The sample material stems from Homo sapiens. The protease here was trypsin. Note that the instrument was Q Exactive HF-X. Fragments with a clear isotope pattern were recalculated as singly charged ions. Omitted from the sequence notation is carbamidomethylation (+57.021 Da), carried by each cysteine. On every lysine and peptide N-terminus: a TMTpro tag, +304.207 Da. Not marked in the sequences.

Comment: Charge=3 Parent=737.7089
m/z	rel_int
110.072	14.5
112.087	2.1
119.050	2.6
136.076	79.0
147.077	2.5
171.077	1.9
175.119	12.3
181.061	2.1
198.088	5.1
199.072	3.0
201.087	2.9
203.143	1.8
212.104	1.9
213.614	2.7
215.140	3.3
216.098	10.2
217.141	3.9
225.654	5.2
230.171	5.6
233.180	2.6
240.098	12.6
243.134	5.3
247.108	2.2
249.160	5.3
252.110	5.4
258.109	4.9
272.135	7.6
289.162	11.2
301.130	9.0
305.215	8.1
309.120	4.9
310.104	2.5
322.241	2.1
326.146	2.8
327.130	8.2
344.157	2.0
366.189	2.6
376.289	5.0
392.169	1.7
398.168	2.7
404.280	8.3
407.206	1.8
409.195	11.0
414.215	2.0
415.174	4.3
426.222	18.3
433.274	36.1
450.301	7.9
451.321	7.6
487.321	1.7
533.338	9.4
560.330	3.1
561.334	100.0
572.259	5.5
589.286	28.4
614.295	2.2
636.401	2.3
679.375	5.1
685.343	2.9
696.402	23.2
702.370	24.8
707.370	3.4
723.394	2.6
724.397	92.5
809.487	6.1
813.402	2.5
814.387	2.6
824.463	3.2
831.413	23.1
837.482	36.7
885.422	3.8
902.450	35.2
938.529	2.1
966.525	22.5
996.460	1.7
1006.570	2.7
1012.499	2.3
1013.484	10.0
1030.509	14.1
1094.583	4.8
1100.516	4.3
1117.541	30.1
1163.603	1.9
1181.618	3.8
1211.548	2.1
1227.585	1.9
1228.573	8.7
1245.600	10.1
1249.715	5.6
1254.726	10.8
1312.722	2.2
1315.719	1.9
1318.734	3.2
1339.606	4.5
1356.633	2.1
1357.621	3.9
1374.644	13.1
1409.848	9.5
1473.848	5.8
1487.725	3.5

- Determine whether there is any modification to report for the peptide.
  No, nothing to report.

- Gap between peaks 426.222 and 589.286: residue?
  That is a gap of 163.064, so it matches tyrosine (Y) (residue mass 163.063).

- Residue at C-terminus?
  Arginine, symbol R.

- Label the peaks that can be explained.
  y1 175.119; y2 289.162; y3 426.222; y3(2+) 213.614; y4 589.286; y5 702.370; y6 831.413; y7 902.450; y8 1030.509; y9 1117.541; y10 1245.600; y11 1374.644; y12 1487.725; b1 433.274; b2 561.334; b3 724.397; b4 837.482; b5 966.525; b6 1094.583; b7 1181.618; y2-NH3 272.135; y3-NH3 409.195; y4-NH3 572.259; y5-NH3 685.343; y6-H2O 813.402; y6-NH3 814.387; y6-H2O(2+) 407.206; y7-NH3 885.422; y8-H2O 1012.499; y8-NH3 1013.484; y9-NH3 1100.516; y10-H2O 1227.585; y10-NH3 1228.573; y10-H2O(2+) 614.295; y11-H2O 1356.633; y11-NH3 1357.621; b3-NH3 707.370; b7-H2O 1163.603; a2 533.338; a3 696.402; a4 809.487; a5 938.529; int. QS-H2O 198.088; int. AE 201.087; int. IE-CO 215.140; int. QS 216.098; int. EQ-H2O 240.098; int. IE 243.134; int. HN 252.110; int. EQ 258.109; int. YH 301.130; int. QSQ-H2O 326.146; int. QSQ 344.157; int. IYH 414.215; int. YHN 415.174; immonium H 110.072; immonium R-NH3 112.087; immonium Y 136.076; intact tag 305.215

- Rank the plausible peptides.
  {"QQYIEQSQAEIYHNR": "99%"}